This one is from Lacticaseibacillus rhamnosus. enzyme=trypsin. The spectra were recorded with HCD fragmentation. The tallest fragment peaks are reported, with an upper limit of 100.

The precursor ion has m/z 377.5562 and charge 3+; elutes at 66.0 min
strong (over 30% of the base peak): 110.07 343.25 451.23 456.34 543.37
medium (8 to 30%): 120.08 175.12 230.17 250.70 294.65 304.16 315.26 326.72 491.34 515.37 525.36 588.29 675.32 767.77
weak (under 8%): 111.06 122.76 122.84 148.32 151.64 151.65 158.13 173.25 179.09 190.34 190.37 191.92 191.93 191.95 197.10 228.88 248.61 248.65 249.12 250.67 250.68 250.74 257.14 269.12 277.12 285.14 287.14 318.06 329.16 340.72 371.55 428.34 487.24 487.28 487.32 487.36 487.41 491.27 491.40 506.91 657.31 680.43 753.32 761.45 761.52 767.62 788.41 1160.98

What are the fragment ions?
110.07	imm. H
120.08	imm. F
175.12	y1
230.17	whole tag
249.12	int. FE-CO
257.14	int. HF-CO
277.12	int. FE
285.14	int. HF
287.14	y2-NH3
294.65	y4++
304.16	y2
315.26	a1
329.16	y5-H2O++
340.72	b4++
343.25	b1
371.55	precursor-H2O+++
428.34	a2
451.23	y3
456.34	b2
515.37	a3
525.36	b3-H2O
543.37	b3
588.29	y4
657.31	y5-H2O
675.32	y5
680.43	b4
788.41	y6

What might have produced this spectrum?
(tmt)-LLSHFER
How sure: 99%
Could also be: -

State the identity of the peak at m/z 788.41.
The peak at m/z 788.41 is the ion y6, which here means the last 6 residues (LSHFER), charge 1+.